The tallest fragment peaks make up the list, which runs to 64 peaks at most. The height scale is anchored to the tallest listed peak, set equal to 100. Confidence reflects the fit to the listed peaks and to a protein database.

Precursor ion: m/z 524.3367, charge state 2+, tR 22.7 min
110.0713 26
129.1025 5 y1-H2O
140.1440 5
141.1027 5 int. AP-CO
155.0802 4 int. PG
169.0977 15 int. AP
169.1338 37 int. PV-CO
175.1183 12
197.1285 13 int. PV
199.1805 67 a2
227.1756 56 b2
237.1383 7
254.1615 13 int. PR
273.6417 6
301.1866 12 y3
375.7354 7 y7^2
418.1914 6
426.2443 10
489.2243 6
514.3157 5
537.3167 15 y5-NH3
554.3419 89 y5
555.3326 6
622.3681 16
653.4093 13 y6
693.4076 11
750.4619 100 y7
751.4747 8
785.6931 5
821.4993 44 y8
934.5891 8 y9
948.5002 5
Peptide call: LLAPVPRPGK - 99%
Calculated mass: 1046.6600 Da; Explained intensity: 79%; Measured neutral mass: 1046.659 Da; Residues whose order the peaks leave open: P6-R7, P8-K10

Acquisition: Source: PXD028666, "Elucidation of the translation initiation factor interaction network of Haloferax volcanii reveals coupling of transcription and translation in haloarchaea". The sample was obtained from Haloferax volcanii. Sample conditions: material: cytoplasmic extract, nickel affinity eluate; extract: His6-tag co-affinity isolation, tryptic digest. The proteins underwent trypsin digestion. The measurements used LTQ Orbitrap Velos as the mass spectrometer and HCD for fragmentation.